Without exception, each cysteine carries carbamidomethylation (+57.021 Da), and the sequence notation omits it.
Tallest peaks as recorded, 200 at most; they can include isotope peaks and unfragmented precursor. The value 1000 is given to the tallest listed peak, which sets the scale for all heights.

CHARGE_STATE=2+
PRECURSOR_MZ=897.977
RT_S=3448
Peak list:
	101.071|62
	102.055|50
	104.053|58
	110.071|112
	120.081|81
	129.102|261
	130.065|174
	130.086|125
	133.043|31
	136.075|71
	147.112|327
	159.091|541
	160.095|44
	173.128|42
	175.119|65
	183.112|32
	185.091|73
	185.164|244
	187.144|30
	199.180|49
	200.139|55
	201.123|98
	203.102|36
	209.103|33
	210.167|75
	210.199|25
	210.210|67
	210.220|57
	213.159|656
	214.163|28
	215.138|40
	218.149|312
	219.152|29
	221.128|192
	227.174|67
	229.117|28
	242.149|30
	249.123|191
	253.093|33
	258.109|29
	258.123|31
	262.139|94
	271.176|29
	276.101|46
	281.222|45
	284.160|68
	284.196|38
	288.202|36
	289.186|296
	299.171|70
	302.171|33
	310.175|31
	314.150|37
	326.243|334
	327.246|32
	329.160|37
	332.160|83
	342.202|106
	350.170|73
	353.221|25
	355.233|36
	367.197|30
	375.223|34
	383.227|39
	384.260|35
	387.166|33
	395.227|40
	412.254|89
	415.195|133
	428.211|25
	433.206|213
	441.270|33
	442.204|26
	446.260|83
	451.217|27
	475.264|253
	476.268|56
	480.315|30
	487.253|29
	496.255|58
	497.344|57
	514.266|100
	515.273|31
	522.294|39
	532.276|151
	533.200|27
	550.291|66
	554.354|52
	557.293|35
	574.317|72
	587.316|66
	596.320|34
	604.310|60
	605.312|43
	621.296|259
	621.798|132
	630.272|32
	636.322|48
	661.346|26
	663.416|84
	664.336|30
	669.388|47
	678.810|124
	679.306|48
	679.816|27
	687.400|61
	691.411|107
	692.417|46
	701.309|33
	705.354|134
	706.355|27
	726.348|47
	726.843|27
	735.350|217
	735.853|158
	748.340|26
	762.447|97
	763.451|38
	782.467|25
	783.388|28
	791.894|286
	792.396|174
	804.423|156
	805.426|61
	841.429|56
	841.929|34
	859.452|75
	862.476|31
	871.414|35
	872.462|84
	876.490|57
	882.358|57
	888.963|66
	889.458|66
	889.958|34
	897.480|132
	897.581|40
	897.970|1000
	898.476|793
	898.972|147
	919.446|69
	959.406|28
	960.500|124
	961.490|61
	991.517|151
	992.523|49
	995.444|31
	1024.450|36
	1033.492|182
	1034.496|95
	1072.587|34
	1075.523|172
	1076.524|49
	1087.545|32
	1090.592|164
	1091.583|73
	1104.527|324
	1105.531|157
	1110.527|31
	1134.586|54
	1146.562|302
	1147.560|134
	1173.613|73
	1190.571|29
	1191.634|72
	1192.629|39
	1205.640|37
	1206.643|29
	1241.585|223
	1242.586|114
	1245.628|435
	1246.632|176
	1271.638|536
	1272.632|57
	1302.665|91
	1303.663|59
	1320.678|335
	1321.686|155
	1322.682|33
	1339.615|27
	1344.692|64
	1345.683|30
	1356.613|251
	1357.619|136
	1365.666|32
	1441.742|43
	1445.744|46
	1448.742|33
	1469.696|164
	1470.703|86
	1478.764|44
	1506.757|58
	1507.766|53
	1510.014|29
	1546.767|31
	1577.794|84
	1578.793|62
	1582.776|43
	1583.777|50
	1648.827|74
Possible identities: none found
Measured neutral mass: 1793.939 Da

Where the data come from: Taxonomy: Actinia fragacea. Experimental condition: material: nematocysts; extract: SDT buffer protein extract, trypsin digest. Protease used: trypsin. Which instrument? Q Exactive HF.